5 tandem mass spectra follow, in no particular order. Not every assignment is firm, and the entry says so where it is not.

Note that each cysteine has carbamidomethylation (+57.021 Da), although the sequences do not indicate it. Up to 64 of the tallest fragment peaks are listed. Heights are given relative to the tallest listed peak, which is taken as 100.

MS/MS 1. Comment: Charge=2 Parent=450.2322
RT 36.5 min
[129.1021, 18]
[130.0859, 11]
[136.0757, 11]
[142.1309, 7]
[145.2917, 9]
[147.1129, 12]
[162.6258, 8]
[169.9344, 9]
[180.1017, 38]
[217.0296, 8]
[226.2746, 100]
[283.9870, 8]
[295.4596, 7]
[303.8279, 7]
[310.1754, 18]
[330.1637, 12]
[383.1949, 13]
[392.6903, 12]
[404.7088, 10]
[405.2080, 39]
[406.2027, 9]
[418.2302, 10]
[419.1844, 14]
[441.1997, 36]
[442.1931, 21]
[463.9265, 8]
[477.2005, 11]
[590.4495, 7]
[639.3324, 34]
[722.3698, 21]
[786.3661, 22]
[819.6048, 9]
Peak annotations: 147.1129 (y1); 310.1754 (y2); 639.3324 (y5); 786.3661 (y6); 477.2005 (b4); 129.1021 (y1-H2O); 130.0859 (y1-NH3); 722.3698 (y6-CH4SO); 418.2302 (precursor-CH4SO^2); 330.1637 (int SEL); 136.0757 (Y immonium)
Best candidate: LM(+15.99)SELYK (90%)

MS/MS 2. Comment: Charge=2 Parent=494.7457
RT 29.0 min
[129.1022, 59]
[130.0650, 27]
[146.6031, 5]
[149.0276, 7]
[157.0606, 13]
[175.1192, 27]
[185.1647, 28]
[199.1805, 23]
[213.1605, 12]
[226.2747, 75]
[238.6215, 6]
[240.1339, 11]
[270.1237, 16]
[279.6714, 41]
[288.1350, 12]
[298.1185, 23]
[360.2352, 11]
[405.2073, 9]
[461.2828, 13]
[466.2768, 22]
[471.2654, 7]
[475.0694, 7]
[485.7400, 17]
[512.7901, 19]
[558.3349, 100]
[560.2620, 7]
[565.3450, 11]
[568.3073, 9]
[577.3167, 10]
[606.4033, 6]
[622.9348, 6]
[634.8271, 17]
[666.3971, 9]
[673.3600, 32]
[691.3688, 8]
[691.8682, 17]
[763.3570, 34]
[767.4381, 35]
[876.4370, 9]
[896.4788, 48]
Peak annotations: 175.1192 (y1); 360.2352 (y3); 461.2828 (y4); 558.3349 (y5); 279.6714 (y5^2); 673.3600 (y6); 298.1185 (b2-H2O); 288.1350 (a2); 485.7400 (precursor-H2O^2)
Best candidate: EWDPTGKR (90%)

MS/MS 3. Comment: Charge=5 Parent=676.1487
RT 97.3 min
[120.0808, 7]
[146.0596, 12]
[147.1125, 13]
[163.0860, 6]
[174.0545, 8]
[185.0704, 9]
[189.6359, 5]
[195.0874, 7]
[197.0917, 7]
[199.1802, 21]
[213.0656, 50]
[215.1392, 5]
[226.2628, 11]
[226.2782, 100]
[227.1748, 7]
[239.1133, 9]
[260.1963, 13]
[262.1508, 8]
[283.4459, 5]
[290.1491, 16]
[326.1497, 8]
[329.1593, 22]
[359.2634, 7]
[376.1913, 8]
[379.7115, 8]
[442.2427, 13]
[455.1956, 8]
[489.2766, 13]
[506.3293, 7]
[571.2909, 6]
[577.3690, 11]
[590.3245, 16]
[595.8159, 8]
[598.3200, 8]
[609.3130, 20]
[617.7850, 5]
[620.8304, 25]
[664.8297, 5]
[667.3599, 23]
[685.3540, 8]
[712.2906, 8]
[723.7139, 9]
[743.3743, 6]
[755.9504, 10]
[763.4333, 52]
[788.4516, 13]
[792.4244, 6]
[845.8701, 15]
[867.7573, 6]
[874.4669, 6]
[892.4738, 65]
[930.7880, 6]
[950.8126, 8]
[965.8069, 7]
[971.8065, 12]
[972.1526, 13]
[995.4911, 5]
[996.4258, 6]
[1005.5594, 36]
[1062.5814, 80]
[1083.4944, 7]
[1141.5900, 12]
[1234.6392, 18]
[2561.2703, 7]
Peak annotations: none made
Best candidate: unassigned

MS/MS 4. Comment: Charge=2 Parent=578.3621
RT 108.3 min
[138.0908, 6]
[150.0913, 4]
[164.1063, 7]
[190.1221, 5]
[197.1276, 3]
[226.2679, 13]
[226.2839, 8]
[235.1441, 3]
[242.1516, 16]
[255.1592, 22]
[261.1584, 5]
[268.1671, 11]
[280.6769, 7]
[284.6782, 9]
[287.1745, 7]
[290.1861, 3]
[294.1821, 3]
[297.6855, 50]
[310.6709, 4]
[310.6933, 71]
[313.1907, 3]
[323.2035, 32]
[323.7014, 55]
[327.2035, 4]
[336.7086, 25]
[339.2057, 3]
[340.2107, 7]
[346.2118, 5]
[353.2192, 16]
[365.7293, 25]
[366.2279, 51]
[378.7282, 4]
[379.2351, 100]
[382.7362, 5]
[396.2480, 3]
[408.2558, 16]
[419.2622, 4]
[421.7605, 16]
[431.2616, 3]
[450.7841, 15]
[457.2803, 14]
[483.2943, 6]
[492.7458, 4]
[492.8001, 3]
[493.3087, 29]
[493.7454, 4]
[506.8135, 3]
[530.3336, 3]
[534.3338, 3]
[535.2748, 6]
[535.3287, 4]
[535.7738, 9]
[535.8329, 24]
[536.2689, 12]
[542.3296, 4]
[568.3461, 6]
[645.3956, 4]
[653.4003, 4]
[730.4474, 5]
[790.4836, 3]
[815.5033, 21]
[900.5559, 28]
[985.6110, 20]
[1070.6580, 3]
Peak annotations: none made
Best candidate: none found

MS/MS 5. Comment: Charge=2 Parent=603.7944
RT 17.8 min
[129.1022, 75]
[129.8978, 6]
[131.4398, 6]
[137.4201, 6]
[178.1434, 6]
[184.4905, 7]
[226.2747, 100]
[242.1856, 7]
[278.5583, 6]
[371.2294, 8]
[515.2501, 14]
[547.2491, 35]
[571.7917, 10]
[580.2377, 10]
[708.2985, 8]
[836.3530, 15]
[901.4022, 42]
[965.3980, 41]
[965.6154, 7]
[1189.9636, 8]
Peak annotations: 580.2377 (y4); 708.2985 (y5); 836.3530 (y6); 965.3980 (y7); 547.2491 (y8^2); 242.1856 (b2); 371.2294 (b3); 901.4022 (y7-CH4SO); 515.2501 (y8-CH4SO^2); 571.7917 (precursor-CH4SO^2)
Best candidate: IKEQQEM(+15.99)ER (99%)

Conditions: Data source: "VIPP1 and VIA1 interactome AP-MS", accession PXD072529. Species listed for the study: Synechocystis sp. PCC 6803 and Chlamydomonas reinhardtii. Recorded for this sample: extract: co-immunoprecipitation eluate, in-gel trypsin digest. Protein cleavage by trypsin. Fragmentation was carried out by HCD.